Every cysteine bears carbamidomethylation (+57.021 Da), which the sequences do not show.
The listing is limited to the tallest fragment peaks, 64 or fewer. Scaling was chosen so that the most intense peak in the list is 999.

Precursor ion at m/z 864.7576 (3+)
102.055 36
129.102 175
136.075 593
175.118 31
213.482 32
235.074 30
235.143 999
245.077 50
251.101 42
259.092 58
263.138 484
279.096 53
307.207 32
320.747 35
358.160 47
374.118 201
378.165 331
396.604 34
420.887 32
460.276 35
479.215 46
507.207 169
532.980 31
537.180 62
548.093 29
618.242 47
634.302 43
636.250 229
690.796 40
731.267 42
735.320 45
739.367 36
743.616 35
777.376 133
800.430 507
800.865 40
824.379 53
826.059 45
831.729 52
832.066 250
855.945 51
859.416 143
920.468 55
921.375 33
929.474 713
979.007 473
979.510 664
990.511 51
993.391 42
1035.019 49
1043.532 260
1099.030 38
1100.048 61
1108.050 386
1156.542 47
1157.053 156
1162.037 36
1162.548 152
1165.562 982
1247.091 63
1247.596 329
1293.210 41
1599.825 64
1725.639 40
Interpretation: VYDEEVEEPVLKAEAEKTEQEK
Conf.: very likely
PTMs: none; Monoisotopic mass: 2591.2490 Da; Mass error: +0.8 ppm; Intensity explained: 82%; Neutral mass: 2591.251 Da; Order not shown by the fragments: P9-K12, A13-K17, T18-K22
Annotated peaks: imm E = 102.055; y1-H2O+ = 129.102; imm Y = 136.075; a2+ = 235.143; int DE = 245.077; int YD-CO = 251.101; int EE = 259.092; b2+ = 263.138; int YD = 279.096; int EEV = 358.160; int DEE = 374.118; b3+ = 378.165; a4+ = 479.215; b4+ = 507.207; int YDEE = 537.180; b5-H2O+ = 618.242; y5+ = 634.302; b5+ = 636.250; b6+ = 735.320; y20+++ = 777.376; y14++ = 800.430; y21+++ = 831.729; y15-H2O++ = 855.945; y16-H2O++ = 920.468; y16++ = 929.474; y17++ = 979.007; y17++ isotope = 979.510; y18-NH3++ = 1035.019; y18++ = 1043.532; y19++ = 1108.050; y20-NH3++ = 1157.053; y10+ = 1162.548; y20++ = 1165.562; y21++ = 1247.091

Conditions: Source organism: Homo sapiens. Proteins were digested with trypsin. Precursor fragmentation: HCD.